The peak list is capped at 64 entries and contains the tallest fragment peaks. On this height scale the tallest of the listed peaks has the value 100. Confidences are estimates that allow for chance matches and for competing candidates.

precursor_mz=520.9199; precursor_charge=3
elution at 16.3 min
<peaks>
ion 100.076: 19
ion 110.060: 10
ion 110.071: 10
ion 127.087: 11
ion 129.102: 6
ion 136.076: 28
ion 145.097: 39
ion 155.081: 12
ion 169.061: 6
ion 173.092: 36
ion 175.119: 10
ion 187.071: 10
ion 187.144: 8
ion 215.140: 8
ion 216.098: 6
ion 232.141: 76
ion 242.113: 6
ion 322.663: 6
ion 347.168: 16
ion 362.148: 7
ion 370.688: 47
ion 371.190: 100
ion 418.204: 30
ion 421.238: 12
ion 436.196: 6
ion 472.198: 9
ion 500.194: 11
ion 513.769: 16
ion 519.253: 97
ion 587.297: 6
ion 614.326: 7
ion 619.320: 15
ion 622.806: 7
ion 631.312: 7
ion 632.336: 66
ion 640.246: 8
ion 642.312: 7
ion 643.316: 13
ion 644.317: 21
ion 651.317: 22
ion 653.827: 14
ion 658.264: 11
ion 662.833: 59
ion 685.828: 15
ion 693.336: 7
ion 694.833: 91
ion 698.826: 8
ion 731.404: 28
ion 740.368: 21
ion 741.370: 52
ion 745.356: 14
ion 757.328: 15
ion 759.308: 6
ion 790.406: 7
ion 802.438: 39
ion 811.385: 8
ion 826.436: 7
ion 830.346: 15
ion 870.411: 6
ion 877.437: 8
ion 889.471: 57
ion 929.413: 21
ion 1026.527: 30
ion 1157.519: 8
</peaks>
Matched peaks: 175.119: y1; 232.141: y2; 347.168: y3; 418.204: y4; 519.253: y5; 632.336: y6; 731.404: y7; 802.438: y8; 889.471: y9; 1026.527: y10; 513.769: y10^2; 622.806: y12^2; 651.317: y13^2; 694.833: y14^2; 745.356: y15^2; 173.092: b2; 759.308: b8; 830.346: b9; 929.413: b10; 614.326: y6-H2O; 619.320: y13-CH4SO^2; 642.312: y13-H2O^2; 662.833: y14-CH4SO^2; 685.828: y14-H2O^2; 155.081: b2-H2O; 242.113: b3-H2O; 145.097: a2; 187.071: int. AD; 187.144: int. LT-CO; 215.140: int. LT; 216.098: int. SGA; 110.071: H immonium
Best candidate: ATSGAM(+15.99)HSAVLTADGR (99%)
Modifications: oxidation on M6; Formula: C62H105N21O24S; Precursor error: +1.1 ppm; Matched intensity: 64%; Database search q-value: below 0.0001; Protein's organism: Toxoplasma gondii; Residues whose order the peaks leave open: A5-M6

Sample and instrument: Species of origin: Toxoplasma gondii ME49. Sample details: strain: ME49; extract: in-gel tryptic digest. Cleavage enzyme: trypsin. The instrument in this experiment was Orbitrap Eclipse.